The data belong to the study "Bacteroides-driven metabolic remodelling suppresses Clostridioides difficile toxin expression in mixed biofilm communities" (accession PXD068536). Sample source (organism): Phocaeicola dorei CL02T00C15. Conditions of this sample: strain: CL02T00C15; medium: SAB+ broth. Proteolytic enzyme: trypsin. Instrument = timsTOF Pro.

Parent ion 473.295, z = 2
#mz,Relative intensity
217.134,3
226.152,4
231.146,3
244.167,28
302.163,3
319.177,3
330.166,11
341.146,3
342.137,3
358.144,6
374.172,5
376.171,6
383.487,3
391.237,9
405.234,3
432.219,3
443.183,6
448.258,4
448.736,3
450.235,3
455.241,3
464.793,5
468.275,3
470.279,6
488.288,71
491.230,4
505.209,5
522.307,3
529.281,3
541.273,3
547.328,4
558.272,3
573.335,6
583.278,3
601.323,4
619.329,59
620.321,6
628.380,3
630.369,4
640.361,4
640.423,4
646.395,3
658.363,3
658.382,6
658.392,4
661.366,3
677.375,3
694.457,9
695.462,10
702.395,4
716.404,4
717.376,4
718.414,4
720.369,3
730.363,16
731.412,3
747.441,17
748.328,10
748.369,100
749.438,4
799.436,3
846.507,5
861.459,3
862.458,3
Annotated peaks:
y3 +LMK: 391.237
y4 +G: 448.258
y5 +V: 547.328
y6 +V: 646.395
y7 +T: 747.441
y8 +V: 846.507
Candidates, best first:
  VVTVVGLMK 90%
Mods: none | Matched intensity: 8% | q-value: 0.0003 | Source protein: Glutamate--tRNA ligase (gltX, A0A6L3IME0) | Protein positions: 380-388 | Precursor neutral mass: 944.575 Da | Order not shown by the fragments: L7-K9